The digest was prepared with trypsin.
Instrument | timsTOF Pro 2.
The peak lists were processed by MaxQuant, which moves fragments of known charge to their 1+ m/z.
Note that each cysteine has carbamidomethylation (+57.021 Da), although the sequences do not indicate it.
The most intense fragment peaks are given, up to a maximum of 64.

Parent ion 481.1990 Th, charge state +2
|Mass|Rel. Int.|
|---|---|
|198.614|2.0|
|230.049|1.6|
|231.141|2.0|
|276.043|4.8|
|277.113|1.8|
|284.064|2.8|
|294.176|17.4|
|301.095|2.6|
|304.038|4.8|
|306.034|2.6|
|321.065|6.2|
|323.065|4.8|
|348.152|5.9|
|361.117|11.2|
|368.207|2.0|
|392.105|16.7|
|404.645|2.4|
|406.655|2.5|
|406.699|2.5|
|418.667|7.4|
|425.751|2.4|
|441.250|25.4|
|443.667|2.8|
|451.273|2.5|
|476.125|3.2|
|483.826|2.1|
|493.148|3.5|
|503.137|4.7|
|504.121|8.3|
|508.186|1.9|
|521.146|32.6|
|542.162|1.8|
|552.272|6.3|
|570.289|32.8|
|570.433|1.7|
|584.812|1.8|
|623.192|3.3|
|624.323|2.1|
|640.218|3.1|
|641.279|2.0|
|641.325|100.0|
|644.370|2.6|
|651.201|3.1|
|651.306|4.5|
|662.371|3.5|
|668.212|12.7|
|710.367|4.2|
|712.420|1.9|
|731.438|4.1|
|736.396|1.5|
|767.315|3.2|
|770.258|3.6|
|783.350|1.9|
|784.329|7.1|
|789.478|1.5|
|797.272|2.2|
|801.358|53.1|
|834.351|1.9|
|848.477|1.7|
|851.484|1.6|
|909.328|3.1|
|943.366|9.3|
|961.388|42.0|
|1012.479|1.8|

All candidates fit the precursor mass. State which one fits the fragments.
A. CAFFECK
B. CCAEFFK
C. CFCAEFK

CCAEFFK, choice B. Totals of matched b and y ions: 1 for A, 9 for B and 3 for C.

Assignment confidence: 99%
Annotation: 294.176 = y2 +FK; 441.250 = y3 +F; 570.289 = y4 +E; 641.325 = y5 +A; 801.358 = y6 +C; 321.065 = b2 +CC; 392.105 = b3 +A; 521.146 = b4 +E; 668.212 = b5 +F; 552.272 = y4-H2O; 783.350 = y6-H2O; 784.329 = y6-NH3; 503.137 = b4-H2O; 797.272 = b6-H2O; 493.148 = a4; 640.218 = a5; 961.388 = precursor; 348.152 = internal AEF; 361.117 = internal CAE; 508.186 = internal CAEF